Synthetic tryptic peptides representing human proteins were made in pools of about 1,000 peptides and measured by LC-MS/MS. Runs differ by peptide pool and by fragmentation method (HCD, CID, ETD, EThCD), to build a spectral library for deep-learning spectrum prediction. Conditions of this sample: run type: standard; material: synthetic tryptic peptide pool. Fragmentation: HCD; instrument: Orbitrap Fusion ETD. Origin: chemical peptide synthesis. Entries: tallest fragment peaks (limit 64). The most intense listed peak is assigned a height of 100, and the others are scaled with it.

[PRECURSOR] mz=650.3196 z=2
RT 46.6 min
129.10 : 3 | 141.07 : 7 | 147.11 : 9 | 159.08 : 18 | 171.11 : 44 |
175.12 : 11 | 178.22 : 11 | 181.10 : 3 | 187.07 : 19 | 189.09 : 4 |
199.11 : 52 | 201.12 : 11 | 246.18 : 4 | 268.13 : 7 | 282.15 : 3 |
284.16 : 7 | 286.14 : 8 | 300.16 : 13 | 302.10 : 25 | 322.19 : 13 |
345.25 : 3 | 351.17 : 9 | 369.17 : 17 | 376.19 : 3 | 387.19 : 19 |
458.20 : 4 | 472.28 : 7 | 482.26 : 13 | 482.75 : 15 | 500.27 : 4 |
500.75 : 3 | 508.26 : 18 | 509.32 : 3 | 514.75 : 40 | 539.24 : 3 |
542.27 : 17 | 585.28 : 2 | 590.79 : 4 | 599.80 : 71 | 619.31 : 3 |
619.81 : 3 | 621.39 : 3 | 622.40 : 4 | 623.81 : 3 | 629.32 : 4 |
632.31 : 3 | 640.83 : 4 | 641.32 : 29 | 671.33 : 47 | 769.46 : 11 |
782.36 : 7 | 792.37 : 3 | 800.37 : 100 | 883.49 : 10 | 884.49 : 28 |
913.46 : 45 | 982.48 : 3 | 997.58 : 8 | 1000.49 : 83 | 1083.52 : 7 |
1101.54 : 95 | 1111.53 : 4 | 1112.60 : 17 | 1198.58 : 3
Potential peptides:
* TPTSIEYWFR, 99%
Modifications: none | Chemical formula: C62H86N14O17 | Calculated mass: 1298.6295 Da | Precursor mass error: -3.8 ppm | Precursor neutral mass: 1298.625 Da
Peaks accounted for:
175.12	y_1
322.19	y_2
671.33	y_4
800.37	y_5
913.46	y_6
1000.49	y_7
1101.54	y_8
599.80	y_9^2
199.11	b_2
300.16	b_3
387.19	b_4
500.27	b_5
629.32	b_6
792.37	b_7
782.36	y_5-H2O
982.48	y_7-H2O
1083.52	y_8-H2O
542.27	y_8-H2O^2
590.79	y_9-H2O^2
181.10	b_2-H2O
282.15	b_3-H2O
369.17	b_4-H2O
482.26	b_5-H2O
171.11	a_2
472.28	a_5
641.32	prec-H2O^2
189.09	int. TS
201.12	int. SI
268.13	int. PTS-H2O
286.14	int. PTS